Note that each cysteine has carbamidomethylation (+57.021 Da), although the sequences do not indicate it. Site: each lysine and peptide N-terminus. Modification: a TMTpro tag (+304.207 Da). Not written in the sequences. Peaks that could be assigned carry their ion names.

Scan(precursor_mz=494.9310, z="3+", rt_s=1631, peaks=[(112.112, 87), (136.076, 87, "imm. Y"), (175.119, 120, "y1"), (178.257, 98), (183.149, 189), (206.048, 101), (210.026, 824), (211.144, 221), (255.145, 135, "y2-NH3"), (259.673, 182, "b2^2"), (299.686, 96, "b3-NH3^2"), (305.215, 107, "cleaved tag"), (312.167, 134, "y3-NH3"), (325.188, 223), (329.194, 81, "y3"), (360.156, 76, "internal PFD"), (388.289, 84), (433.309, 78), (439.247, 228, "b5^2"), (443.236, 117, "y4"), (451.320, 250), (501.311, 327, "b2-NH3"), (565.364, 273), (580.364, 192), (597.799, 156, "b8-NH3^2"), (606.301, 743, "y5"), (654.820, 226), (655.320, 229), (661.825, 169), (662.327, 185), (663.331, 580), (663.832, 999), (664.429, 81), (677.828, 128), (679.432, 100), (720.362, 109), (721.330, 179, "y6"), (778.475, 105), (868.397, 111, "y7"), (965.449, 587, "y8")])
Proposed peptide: GRPFDYNGPR
Confidence: secure, 99%
Monoisotopic mass: 1481.7700 Da | Cleavages seen: 7 of 9 | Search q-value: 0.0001 | Protein match: Protein disulfide-isomerase A4 (Pdia4, P08003) | Residues whose order the peaks leave open: G1-R2, G8-P9

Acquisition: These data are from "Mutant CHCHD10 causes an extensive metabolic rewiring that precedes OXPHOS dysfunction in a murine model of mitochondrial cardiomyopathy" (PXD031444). Material from Mus musculus was analysed. Enzymatic digestion was performed using trypsin. For these measurements the instrument was Orbitrap Fusion Lumos and fragmentation was done by HCD.